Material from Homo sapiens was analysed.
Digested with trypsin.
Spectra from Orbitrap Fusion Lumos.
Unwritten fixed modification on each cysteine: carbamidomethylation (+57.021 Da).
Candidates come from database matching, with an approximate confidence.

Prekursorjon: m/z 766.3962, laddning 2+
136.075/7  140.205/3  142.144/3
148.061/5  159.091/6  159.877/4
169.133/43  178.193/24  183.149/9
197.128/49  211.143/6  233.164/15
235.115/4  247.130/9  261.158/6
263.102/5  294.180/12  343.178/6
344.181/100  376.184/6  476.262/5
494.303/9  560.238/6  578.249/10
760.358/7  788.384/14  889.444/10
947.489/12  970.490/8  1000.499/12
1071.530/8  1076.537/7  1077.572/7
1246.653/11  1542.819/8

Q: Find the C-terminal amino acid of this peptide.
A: Glutamate [E].

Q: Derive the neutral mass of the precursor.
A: From (m/z − 1.00728) × 2 we get 1530.778 Da.

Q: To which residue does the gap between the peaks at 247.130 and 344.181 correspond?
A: It works out to 97.051, which fits proline (P) (residue mass 97.053).

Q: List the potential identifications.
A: LFDSDPITVTVPVE
Conf.: 0.99

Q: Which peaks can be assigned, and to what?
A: y1 148.061, int VP-CO 169.133, int PI-CO 183.149, int VP 197.128, int PI 211.143, a2 233.164, y2 247.130, b2 261.158, int FD 263.102, y3 344.181, b3 376.184, b5-H2O 560.238, b5 578.249, b7 788.384, b8 889.444, b9-H2O 970.490, b10-H2O 1071.530

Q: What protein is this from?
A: Clusterin (CLU, P10909), residues 409 to 422.